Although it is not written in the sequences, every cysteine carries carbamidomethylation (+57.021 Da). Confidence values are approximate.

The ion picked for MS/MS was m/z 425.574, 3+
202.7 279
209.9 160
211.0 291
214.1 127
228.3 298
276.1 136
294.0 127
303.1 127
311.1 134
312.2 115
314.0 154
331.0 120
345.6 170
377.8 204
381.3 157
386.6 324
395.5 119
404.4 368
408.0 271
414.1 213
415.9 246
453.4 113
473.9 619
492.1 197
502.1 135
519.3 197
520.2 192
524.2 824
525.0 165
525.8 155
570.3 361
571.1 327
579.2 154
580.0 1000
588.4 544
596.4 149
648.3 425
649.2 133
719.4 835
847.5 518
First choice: VQTVKAEDTKR
Certainty: high
Also possible: none close
Molecular formula: C53H95N17O19
Calculated mass: 1273.6990 Da
Matched intensity: 47%
Residues whose order the peaks leave open: K10-R11
Interpreted peaks: y6 = 719.4, y9^2 = 524.2, y8^2 = 473.9, y10^2 = 588.4, y7 = 847.5, y5 = 648.3, y3 = 404.4, b2 = 228.3, y3^2 = 202.7, y4 = 519.3, b3-H2O = 311.1, y5+i = 649.2, y2 = 303.1

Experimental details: Taxonomy: Caenorhabditis elegans. Experimental condition: strain: N2; genotype: wild type; material: whole worms; time: young adult; extract: amyloid enrichment (water-recovered, NaCl-precipitated insoluble fraction). The proteins underwent trypsin digestion. The instrument in this experiment was Orbitrap Fusion Lumos; ions were fragmented by HCD. The fragment scans are low resolution (about ±0.5 m/z).